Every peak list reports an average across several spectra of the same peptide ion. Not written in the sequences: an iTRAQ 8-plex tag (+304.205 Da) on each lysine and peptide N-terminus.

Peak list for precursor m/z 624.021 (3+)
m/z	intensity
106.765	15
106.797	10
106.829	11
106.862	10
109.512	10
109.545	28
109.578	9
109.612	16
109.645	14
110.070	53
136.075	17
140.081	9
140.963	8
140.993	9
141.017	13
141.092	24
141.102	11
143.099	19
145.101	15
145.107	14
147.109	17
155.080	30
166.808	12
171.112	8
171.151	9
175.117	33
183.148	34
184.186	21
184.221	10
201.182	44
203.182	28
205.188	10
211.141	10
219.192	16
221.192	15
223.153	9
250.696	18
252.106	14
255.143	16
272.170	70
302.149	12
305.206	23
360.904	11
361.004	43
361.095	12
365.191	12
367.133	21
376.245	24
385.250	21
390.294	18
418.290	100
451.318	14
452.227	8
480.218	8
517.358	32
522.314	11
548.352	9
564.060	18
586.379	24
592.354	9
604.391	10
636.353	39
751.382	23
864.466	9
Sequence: IVSTPGFLDNHIPR - secure, 99%
Modifications: only the fixed ones
Theoretical neutral mass: 1869.0415 Da
Source protein: Serpin-ZX (At1g47710, Q9S7T8)
Species: Arabidopsis thaliana
Order not shown by the fragments: T4-F7
Labelled peaks: {"110.070": "imm(H)", "175.117": "y1", "255.143": "y2-NH3", "272.170": "y2", "302.149": "int. PGF", "305.206": "tag ion", "365.191": "int. NHI", "367.133": "int. DNH", "385.250": "y3", "390.294": "a1", "418.290": "b1", "480.218": "int. LDNH", "517.358": "b2", "522.314": "y4", "586.379": "b3-H2O", "604.391": "b3", "636.353": "y5", "751.382": "y6", "864.466": "y7"}

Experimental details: The sample is from Arabidopsis thaliana. Fragmentation: HCD.